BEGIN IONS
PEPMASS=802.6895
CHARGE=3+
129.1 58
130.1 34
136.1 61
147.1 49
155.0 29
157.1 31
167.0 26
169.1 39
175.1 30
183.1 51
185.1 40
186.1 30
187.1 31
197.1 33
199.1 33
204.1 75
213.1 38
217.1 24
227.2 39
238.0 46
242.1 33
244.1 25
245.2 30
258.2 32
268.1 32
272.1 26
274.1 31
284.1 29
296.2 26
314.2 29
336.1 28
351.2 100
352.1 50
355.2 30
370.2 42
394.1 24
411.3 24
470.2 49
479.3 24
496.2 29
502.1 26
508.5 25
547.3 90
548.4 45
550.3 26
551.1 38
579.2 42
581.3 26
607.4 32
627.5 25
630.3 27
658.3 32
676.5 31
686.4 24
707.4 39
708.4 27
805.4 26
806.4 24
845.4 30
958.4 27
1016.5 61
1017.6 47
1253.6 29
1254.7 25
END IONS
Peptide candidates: unknown

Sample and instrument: The sample was taken from Mus musculus. Measured on Orbitrap Fusion Lumos. Fragment tolerance: 0.5 m/z.